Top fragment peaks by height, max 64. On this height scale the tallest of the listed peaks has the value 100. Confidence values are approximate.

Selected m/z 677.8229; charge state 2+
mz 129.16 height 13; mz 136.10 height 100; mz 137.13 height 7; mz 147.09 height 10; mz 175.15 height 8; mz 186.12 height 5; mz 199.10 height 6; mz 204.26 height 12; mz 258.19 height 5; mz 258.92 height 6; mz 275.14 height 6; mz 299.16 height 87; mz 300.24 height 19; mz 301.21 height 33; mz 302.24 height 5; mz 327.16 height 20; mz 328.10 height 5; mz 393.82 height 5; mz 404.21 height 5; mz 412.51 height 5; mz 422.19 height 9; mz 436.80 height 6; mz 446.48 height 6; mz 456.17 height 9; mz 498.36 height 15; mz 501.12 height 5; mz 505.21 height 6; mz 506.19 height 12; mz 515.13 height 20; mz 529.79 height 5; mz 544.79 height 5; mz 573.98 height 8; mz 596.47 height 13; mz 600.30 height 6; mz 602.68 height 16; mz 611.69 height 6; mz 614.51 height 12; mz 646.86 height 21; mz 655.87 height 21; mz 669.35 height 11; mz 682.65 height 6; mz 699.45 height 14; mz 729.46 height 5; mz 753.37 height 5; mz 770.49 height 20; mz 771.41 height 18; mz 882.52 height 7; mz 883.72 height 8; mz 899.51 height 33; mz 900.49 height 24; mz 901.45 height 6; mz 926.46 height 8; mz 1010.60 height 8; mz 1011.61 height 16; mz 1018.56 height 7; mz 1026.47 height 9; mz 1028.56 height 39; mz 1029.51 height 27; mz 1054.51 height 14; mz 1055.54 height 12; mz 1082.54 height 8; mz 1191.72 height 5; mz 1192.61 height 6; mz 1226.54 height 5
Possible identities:
1. YYEEANRQPGK, 0.99
Modifications: none
Molecular formula: C59H87N17O20
Calculated monoisotopic mass: 1353.6313 Da
Mass error: -0.1 ppm
Backbone bonds with an ion: 9 of 10
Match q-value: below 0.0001
Organism: Mycolicibacterium smegmatis
Measured neutral mass: 1353.631 Da
Order not shown by the fragments: N6-R7
Annotation: {"y1-H2O+": 129.16, "y1+": 147.09, "y2-H2O+": 186.12, "y2+": 204.26, "a2+": 299.16, "y3+": 301.21, "b2+": 327.16, "b3+": 456.17, "y9++": 515.13, "y10++": 596.47, "y6+": 699.45, "y7+": 770.49, "y8-NH3+": 882.52, "y8+": 899.51, "y8+ isotope": 900.49, "b7+": 926.46, "y9-H2O+": 1010.60, "y9-NH3+": 1011.61, "a8+": 1026.47, "y9+": 1028.56, "y9+ isotope": 1029.51, "b8+": 1054.51, "b8+ isotope": 1055.54, "y10+": 1191.72}

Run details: Taxonomy: Mycolicibacterium smegmatis. Conditions of this sample: material: whole cells; medium: Middlebrook 7H9; time: mid-exponential phase (OD600 0.8); genotype: wild type. Proteins were proteolysed with trypsin. Spectrometer: Orbitrap Fusion. The fragment scans are low resolution (about ±0.5 m/z).